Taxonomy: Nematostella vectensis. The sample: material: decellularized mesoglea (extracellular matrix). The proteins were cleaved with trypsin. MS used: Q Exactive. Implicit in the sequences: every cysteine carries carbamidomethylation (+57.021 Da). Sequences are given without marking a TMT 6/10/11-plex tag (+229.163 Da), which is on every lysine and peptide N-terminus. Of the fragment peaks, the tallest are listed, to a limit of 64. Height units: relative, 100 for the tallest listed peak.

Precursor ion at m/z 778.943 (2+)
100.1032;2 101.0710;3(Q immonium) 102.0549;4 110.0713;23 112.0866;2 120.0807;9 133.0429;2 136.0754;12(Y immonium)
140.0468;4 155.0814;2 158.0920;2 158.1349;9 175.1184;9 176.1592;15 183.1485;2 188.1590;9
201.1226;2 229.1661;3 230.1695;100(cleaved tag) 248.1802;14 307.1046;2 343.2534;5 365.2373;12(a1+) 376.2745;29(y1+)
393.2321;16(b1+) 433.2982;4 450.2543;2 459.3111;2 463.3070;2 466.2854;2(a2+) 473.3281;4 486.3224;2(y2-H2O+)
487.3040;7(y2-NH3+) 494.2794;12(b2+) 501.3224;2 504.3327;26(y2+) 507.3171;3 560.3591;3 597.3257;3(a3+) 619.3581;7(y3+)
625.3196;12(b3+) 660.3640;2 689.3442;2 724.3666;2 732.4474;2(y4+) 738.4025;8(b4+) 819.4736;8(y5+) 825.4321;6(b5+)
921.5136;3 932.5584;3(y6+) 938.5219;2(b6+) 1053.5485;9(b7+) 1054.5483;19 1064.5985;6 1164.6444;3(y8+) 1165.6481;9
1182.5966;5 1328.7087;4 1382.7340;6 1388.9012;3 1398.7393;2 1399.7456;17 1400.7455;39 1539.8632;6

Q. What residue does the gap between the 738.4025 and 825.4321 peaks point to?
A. Measured gap 87.0296 versus residue mass 87.0320: a match to serine (S).

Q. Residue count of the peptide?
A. 9 amino acid residues.

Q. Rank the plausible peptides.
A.
1. YTMLSLDQK - 99%

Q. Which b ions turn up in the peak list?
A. b1, b2, b3, b4, b5, b6 and b7.